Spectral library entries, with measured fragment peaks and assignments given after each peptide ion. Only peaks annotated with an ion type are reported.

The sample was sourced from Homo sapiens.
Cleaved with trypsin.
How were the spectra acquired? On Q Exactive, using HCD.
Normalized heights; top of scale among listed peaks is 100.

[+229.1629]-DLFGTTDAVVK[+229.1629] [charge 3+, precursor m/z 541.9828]
120.081	20	imm. F
159.076	5	internal GT
217.082	6	internal TD
230.170	42	intact tag
345.197	17	b1
359.249	2	y1-NH3
376.276	99	y1
430.287	10	a2
458.281	36	b2
475.344	100	y2
574.414	19	y3
577.354	7	a3
605.350	36	b3
645.449	7	y4
662.372	30	b4
735.422	6	a5
745.404	10	b5-H2O
760.479	3	y5
763.420	14	b5
979.494	33	b7
1050.534	9	b8
Assignment confidence: 0.99

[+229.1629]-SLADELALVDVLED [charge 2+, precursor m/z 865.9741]
157.134	4	internal LA-CO
185.129	5	internal LA
185.165	10	internal LV-CO
187.108	7	internal VD-CO
213.160	8	internal LV
215.103	13	internal VD
215.139	10	internal EL-CO
230.170	13	intact tag
243.134	12	internal EL
245.077	3	y2-H2O
314.171	3	internal ELA
317.203	6	b1
328.187	15	internal LVD
358.160	6	y3-H2O
399.224	3	internal ALVD
402.292	1	a2
430.286	8	b2
457.230	1	y4-H2O
473.328	3	a3
501.324	8	b3
616.351	30	b4
717.398	4	a5
745.394	99	b5
830.483	4	a6
840.469	2	b6-H2O
858.477	50	b6
901.519	4	a7
911.503	1	b7-H2O
929.515	100	b7
1042.598	22	b8
1141.665	1	b9
1256.695	11	b10
Assignment confidence: 0.90

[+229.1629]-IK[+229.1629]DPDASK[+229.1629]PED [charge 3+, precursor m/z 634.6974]
199.107	3	internal PE-CO
227.103	3	internal PE
230.170	46	intact tag
315.259	3	a1
343.254	6	b1
350.758	3	b2++
360.140	8	y3
408.273	100	b3++
473.292	3	internal K[+229.1629]D
514.313	22	b5++
516.334	4	internal ASK[+229.1629]
717.396	4	y4
728.415	12	internal PDASK[+229.1629]
804.432	3	y5
815.539	8	b3
875.467	13	y6
1027.622	3	b5
1087.546	22	y8
Assignment confidence: 0.99